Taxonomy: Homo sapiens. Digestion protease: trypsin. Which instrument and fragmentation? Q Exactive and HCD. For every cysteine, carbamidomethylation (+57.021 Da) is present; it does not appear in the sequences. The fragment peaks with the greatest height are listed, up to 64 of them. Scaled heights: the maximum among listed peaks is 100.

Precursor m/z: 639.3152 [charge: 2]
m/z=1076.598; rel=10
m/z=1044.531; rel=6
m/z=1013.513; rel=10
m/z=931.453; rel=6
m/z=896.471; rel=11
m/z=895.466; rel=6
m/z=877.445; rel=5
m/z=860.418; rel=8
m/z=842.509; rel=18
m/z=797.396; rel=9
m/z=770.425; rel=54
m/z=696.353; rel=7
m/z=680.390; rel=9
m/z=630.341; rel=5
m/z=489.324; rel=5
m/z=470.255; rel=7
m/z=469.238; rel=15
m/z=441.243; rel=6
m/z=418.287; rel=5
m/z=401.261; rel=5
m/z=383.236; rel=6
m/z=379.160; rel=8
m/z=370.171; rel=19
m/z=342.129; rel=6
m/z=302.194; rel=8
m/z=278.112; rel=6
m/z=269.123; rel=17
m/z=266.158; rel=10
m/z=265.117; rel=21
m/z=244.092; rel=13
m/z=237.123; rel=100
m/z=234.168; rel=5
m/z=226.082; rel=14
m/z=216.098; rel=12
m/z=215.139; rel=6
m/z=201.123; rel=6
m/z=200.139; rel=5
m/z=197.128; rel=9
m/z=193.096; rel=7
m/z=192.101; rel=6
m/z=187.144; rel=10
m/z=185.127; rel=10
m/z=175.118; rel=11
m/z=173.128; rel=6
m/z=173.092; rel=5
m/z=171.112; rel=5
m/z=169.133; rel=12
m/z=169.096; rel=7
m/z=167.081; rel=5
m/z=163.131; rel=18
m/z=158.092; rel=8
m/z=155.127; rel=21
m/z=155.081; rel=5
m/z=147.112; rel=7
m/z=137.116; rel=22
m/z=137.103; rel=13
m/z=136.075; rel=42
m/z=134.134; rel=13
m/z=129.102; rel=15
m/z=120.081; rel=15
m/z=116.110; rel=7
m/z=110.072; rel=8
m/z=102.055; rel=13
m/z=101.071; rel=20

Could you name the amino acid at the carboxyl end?
That is lysine (K).

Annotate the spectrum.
{"y1 +K(+8)": 155.13, "y2 +F": 302.19, "y3 +V": 401.26, "y7": 770.43, "y9 +NE": 1013.51, "b2 +TY": 265.12, "b3 +N": 379.16, "y1-H2O": 137.12, "a2": 237.12, "int PGSQ": 370.17, "int PGSQV": 469.24, "immonium Q": 101.07, "immonium E": 102.06, "immonium F": 120.08, "immonium Y": 136.08}

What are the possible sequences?
1) TYNEPGSQVFK(+8) (0.99)

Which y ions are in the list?
y1, y2, y3, y7 and y9.

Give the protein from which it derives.
Protein polybromo-1 (PBRM1, Q86U86), residues 261 to 271.

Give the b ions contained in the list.
b2 and b3.

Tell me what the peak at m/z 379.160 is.
m/z 379.160, ion b3, the first 3 residues (TYN), charge 1+.